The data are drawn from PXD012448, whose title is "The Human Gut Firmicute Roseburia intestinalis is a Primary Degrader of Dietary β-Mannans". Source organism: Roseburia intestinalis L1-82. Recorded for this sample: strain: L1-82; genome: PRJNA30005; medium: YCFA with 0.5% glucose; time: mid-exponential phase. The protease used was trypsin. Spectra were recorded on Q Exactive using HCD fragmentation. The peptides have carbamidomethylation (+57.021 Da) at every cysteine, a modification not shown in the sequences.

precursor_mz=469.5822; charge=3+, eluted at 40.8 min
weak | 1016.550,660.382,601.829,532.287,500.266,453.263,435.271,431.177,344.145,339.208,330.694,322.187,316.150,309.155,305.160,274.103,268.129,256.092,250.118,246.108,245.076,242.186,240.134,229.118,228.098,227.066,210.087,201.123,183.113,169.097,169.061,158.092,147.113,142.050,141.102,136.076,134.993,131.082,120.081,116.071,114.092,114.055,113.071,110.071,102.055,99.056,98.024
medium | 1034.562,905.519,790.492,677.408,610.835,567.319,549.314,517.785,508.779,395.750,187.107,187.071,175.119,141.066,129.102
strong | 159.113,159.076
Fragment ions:
102.055 E immonium
120.081 F immonium
158.092 y1-NH3
159.076 a2
159.113 int(SV-CO)
169.061 b2-H2O
169.097 int(SV-H2O)
175.119 y1
187.071 b2
187.107 int(SV)
201.123 int(VE-CO)
227.066 int(ED-H2O)
229.118 int(VE)
242.186 int(LK)
245.076 int(ED)
246.108 a3
256.092 b3-H2O
274.103 b3
305.160 y2-NH3
316.150 int(SVE)
322.187 y2
330.694 y5-NH3++
339.208 y5++
344.145 int(VED)
395.750 y6++
431.177 int(SVED)
435.271 y3
453.263 y7++
508.779 y8-H2O++
517.785 y8++
532.287 y4-NH3
549.314 y4
567.319 y9++
601.829 y10-H2O++
610.835 y10++
660.382 y5-NH3
677.408 y5
790.492 y6
905.519 y7
1016.550 y8-H2O
1034.562 y8
Proposed peptide: DASVEDLKNLFR 99%
Calculated mass: 1405.7201 Da
Intensity explained: 82%
Bonds covered: 10 of 11
Taxon: Roseburia intestinalis
Stretches of unproven order: D1-A2